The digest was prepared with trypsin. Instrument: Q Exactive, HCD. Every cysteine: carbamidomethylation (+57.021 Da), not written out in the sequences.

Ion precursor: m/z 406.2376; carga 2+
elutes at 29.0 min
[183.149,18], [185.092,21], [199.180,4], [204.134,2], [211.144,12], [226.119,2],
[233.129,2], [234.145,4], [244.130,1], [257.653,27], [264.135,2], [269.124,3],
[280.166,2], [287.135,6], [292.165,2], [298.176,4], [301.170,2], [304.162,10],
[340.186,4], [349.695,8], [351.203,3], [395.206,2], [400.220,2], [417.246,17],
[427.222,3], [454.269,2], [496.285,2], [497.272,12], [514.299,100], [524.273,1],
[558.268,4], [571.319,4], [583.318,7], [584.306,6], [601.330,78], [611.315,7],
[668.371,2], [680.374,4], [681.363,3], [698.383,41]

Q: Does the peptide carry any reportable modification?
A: No reportable modification.

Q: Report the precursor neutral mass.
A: The value is 810.461 Da, the product of (m/z − 1.00728) and 2.

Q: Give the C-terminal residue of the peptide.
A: Arginine [R].

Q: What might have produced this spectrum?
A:
- LPSPIER (prob. 99%)

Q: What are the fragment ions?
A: 304.162 -> y2 +ER, 417.246 -> y3 +I, 514.299 -> y4 +P, 257.653 -> y4^2+, 601.330 -> y5 +S, 301.170 -> y5^2+, 698.383 -> y6 +P, 349.695 -> y6^2+, 211.144 -> b2 +LP, 298.176 -> b3 +S, 287.135 -> y2-17, 400.220 -> y3-17, 496.285 -> y4-18, 497.272 -> y4-17, 583.318 -> y5-18, 584.306 -> y5-17, 292.165 -> y5-18^2+, 680.374 -> y6-18, 681.363 -> y6-17, 280.166 -> b3-18, 183.149 -> a2, 185.092 -> internal PS, 340.186 -> internal PIE, 427.222 -> internal SPIE, 524.273 -> internal PSPIE

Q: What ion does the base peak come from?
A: The ion y4 gives the peak at m/z 514.299; it corresponds to the last 4 residues (PIER), charge 1+.

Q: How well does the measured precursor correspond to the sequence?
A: Theoretical m/z = 406.2373, thus error = +0.9 ppm.

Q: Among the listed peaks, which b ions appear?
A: b2 and b3.